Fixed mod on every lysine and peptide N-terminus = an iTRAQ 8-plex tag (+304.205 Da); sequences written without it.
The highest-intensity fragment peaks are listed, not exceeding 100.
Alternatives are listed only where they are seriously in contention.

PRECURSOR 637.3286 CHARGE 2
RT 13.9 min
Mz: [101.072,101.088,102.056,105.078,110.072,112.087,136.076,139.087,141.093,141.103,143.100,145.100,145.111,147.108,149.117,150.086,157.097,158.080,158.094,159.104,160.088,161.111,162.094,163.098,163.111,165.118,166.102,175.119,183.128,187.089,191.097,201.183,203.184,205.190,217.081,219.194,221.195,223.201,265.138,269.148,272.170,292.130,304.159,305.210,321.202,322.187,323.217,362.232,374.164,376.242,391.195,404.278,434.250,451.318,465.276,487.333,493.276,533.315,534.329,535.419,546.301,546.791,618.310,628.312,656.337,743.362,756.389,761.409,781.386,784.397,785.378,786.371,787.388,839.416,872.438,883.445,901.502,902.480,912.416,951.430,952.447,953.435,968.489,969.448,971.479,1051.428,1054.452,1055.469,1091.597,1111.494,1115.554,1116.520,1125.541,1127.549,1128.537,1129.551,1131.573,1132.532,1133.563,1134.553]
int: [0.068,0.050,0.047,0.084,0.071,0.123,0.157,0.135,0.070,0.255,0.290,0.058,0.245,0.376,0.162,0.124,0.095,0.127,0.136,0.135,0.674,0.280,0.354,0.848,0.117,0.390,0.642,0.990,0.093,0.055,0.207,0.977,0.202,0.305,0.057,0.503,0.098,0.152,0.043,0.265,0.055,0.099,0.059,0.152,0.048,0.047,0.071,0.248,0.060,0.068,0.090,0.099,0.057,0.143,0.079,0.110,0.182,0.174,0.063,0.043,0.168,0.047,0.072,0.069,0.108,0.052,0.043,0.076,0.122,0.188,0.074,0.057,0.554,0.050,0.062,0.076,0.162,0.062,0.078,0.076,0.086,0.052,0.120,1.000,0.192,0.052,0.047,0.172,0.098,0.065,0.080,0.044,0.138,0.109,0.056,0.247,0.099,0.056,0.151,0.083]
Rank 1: GMYQVSER
Certainty: 99%
Chemical formula: C47[13C]7H88N15[15N]O17S; Error: -1.0 ppm; Share of listed intensity explained: 18%; Neutral mass: 1272.643 Da; Order not shown by the fragments: none
Identified fragments: 101.07 [Imm-Q], 102.06 [Imm-E], 112.09 [Imm-R-NH3], 136.08 [Imm-Y], 158.09 [y1-NH3], 175.12 [y1], 304.16 [y2], 305.21 [cleaved tag], 362.23 [b1], 374.16 [y3-NH3], 391.20 [y3], 465.28 [a2], 493.28 [b2], 618.31 [y5], 628.31 [precursor-H2O++], 656.34 [b3], 781.39 [y6], 784.40 [b4], 912.42 [y7]

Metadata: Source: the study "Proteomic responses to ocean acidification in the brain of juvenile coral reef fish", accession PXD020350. Sampled organism(s): Acanthochromis polyacanthus. Recorded for this sample: material: whole brain; time: juvenile, 5 weeks old; extract: protein, tryptic peptides, SCX fractionated; mixed channels: control and elevated CO2 (short-term, long-term, inter-generational) for sensitive and tolerant parental phenotypes. Protease used: trypsin. MS used: Q Exactive HF.